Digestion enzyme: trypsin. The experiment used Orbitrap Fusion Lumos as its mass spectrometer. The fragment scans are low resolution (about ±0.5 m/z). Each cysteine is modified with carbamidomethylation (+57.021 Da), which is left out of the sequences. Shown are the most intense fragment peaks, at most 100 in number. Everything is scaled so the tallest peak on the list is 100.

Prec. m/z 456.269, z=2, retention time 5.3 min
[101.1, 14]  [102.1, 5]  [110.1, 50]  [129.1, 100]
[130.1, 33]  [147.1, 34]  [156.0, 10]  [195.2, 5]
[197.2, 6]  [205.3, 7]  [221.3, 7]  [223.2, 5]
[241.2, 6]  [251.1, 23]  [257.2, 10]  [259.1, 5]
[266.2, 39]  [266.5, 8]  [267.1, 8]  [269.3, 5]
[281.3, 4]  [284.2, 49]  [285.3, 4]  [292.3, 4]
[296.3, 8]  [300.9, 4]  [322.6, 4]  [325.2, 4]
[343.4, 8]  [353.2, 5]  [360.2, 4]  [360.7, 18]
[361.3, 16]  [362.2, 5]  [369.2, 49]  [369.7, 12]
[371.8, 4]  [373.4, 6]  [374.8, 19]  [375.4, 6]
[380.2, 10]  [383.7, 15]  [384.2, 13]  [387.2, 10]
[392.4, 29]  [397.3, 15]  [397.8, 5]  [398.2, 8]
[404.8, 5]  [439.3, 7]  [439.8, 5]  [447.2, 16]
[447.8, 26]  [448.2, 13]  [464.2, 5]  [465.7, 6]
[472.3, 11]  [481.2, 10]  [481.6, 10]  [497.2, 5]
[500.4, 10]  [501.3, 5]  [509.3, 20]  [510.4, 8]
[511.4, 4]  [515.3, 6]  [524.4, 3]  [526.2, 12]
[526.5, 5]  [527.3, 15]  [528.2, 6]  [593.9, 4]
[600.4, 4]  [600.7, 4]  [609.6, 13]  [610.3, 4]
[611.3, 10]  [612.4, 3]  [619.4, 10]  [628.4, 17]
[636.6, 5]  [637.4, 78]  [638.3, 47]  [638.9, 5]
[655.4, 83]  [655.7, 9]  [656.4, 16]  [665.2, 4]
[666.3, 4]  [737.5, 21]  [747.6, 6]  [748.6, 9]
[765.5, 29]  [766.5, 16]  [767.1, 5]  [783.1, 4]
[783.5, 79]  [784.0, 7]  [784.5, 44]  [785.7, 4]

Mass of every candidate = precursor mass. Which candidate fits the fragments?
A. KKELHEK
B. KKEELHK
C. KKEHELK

(B)

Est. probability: 0.99
Ion assignments: a1 at 101.1, Imm-H at 110.1, y1-H2O at 129.1, y1 at 147.1, b2 at 257.2, y2-H2O at 266.2, y2 at 284.2, b3-NH3 at 369.2, y3-NH3 at 380.2, y6++ at 392.4, y3 at 397.3, prec-H2O++ at 447.2, b4-H2O at 497.2, y4-NH3 at 509.3, y4-NH3 iso1 at 510.4, b4 at 515.3, y4 at 526.2, a5 at 600.4, b5-NH3 at 611.3, b5-NH3 iso1 at 612.4, b5 at 628.4, y5 at 655.4, a6 at 737.5, b6 at 765.5, b6 iso1 at 766.5, y6 at 783.5